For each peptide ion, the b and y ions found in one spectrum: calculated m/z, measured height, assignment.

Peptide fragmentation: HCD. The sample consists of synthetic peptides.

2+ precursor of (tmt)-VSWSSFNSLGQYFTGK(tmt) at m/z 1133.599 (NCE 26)
329.24  85 b(1)
376.28  100 y(1)
416.27  39 b(2)
433.30  67 y(2)
534.34  61 y(3)
681.41  48 y(4)
689.38  36 b(4)
776.41  27 b(5)
844.48  67 y(5)
923.48  27 b(6)
969.48  9 y(15)++
972.54  21 y(6)
1029.56  94 y(7)
1037.53  45 b(7)
1142.64  27 y(8)
1229.67  42 y(9)
1237.64  52 b(9)
1294.66  24 b(10)
1343.72  42 y(10)
1422.72  39 b(11)
1490.78  18 y(11)
1577.82  24 y(12)
1585.78  27 b(12)
1664.85  52 y(13)
1732.85  12 b(13)
1833.90  15 b(14)
1850.93  15 y(14)
1937.96  30 y(15)

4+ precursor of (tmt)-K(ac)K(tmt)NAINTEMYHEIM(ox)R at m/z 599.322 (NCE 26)
175.12  18 y(1)
314.88  4 b(4)+++
322.15  4 y(2)
351.17  63 y(5)++
400.28  4 b(1)
424.27  15 b(7)+++
432.71  26 y(6)++
435.24  12 y(3)
436.29  5 b(3)++
467.28  3 b(8)+++
471.81  16 b(4)++
498.23  31 y(7)++
528.35  33 b(5)++
564.28  40 y(4)
585.37  37 b(6)++
611.00  38 b(11)+++
613.27  5 y(9)++
635.90  30 b(7)++
654.02  31 b(12)+++
691.71  7 b(13)+++
700.42  100 b(8)++
701.34  27 y(5)
740.72  10 b(14)+++
765.94  66 b(9)++
847.47  32 b(10)++
864.40  14 y(6)
995.44  8 y(7)

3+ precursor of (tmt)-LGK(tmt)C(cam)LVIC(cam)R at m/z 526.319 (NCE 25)
175.12  66 y(1)
335.15  5 y(2)
343.25  24 b(1)
379.27  21 b(3)++
400.28  6 b(2)
448.23  7 y(3)
459.29  21 b(4)++
515.83  39 b(5)++
547.30  9 y(4)
565.36  100 b(6)++
589.34  6 y(7)++
617.85  69 y(8)++
621.90  91 b(7)++
701.92  69 b(8)++
820.42  15 y(6)

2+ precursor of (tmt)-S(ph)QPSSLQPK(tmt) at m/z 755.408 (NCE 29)
376.28  6 y(1)
397.17  30 b(1)
473.33  100 y(2)
493.30  2 y(7)++
525.23  11 b(2)
601.39  12 y(3)
714.47  6 y(4)
796.34  1 b(5)
801.50  4 y(5)
888.54  3 y(6)
909.43  2 b(6)
985.59  33 y(7)
1037.49  17 b(7)
1113.65  8 y(8)

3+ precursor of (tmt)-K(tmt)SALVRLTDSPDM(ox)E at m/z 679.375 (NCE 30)
148.06  28 y(1)
294.22  14 b(1)++
295.10  44 y(2)
337.73  7 b(2)++
373.25  19 b(3)++
410.12  7 y(3)
429.79  16 b(4)++
479.33  7 b(5)++
507.18  42 y(4)
557.38  14 b(6)++
594.21  33 y(5)
613.92  5 b(7)++
721.96  100 b(9)++
765.47  51 b(10)++
871.51  72 b(12)++
945.03  9 b(13)++

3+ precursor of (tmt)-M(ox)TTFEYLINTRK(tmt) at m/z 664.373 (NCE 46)
266.69  5 y(2)++
317.22  6 y(3)++
374.24  4 y(4)++
376.28  100 y(1)
377.21  8 b(1)
430.78  5 y(5)++
478.25  4 b(2)
487.32  20 y(6)++
532.38  4 y(2)
568.85  24 y(7)++
579.30  12 b(3)
706.91  21 y(9)++
726.37  11 b(4)
757.43  48 y(10)++
807.96  8 y(11)++
855.41  19 b(5)
860.55  27 y(5)
973.64  26 y(6)
1018.48  5 b(6)
1136.70  27 y(7)
1265.74  20 y(8)
1513.86  5 y(10)